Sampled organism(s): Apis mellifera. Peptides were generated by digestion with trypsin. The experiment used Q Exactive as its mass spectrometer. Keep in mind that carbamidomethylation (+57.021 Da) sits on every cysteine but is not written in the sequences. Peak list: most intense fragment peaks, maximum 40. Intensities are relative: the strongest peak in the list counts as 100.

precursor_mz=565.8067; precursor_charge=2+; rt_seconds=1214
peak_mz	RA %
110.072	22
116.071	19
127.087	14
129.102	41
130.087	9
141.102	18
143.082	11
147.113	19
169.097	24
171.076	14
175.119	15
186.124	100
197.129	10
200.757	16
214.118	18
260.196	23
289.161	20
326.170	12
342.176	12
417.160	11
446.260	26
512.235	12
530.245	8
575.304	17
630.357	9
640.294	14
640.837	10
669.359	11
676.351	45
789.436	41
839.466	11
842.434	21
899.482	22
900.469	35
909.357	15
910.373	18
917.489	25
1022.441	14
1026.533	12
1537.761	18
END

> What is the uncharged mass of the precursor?
The neutral mass is 1129.599 Da, from (m/z − 1.00728) × 2.

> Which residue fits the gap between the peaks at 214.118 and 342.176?
Between the peaks lies a gap of 128.058, matching glutamine (Q), for which the residue mass is 128.059.

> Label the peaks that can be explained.
147.11 [y1 +K]; 260.20 [y2 +I]; 446.26 [y4 +GE]; 575.30 [y5 +E]; 676.35 [y6 +T]; 789.44 [y7 +L]; 917.49 [y8 +Q]; 214.12 [b2 +NV]; 342.18 [b3 +Q]; 129.10 [y1-H2O]; 130.09 [y1-NH3]; 899.48 [y8-H2O]; 900.47 [y8-NH3]; 186.12 [a2]; 417.16 [int(TEGE)]

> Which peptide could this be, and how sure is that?
NVQLTEGEIK
Reliability: 0.99

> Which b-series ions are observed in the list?
b2 and b3.

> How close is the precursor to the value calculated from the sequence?
With a calculated m/z of 565.8062, the error comes to +0.8 ppm.

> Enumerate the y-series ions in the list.
y1, y2, y4, y5, y6, y7 and y8.

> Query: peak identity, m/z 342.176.
The identity of the m/z 342.176 peak is b3: the first 3 residues (NVQ), charge 1+.